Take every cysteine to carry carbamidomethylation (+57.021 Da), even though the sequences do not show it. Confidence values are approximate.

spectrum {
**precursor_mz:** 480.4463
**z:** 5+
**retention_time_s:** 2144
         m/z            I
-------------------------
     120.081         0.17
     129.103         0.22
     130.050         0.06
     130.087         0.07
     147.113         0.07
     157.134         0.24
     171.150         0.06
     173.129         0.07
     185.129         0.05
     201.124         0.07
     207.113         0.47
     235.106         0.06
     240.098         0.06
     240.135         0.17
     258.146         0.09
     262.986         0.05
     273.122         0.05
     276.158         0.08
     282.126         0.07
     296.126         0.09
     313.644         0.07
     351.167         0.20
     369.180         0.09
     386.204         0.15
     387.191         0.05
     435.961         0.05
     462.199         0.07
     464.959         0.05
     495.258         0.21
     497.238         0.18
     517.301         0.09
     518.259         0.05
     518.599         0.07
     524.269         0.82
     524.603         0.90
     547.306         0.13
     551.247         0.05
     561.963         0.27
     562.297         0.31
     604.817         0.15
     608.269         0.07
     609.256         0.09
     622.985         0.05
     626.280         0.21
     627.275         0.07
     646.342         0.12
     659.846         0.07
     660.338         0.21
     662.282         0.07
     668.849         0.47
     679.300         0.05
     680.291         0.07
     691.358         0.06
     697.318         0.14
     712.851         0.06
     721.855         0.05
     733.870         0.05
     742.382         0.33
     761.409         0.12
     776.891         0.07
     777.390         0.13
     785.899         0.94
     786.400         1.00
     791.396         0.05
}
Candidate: EKEQEAISFQDRYKELQEK
Match probability: 99%
Mods: none
Elemental formula: C104H164N28O37
Calculated mass: 2397.1812 Da
Error: +5.8 ppm
Backbone bonds with an ion: 12 of 18
Organism: Homo sapiens
Identified fragments:
- 786.40: y12^2+i
- 785.90: y12^2
- 524.60: y12^3+i
- 524.27: y12^3
- 668.85: y10^2
- 742.38: y11^2
- 562.30: y13^3+i
- 561.96: y13^3
- 157.13: int. AI-28
- 129.10: y1-18
- 626.28: b5-18
- 495.26: y11^3
- 660.34: y10-17^2
- 497.24: b4-18
- 120.08: Imm-F
- 240.14: b2-18
- 604.82: y9^2
- 386.20: y3-18
- 697.32: b6-18
- 547.31: y8^2
- 777.39: y12-17^2
- 646.34: y5
- 369.18: b3-18
- 517.30: y4
- 258.15: b2
- 276.16: y2
- 147.11: y1
- 659.85: y10-18^2
- 313.64: b5-18^2
- 173.13: int. IS-28
- 130.09: y1-17
- 201.12: int. IS
- 776.89: y12-18^2
- 387.19: b3
- 733.87: y11-17^2
- 185.13: int. AI

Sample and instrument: The sample originates from Homo sapiens. Cleaved with trypsin. Note that fragmentation was by HCD.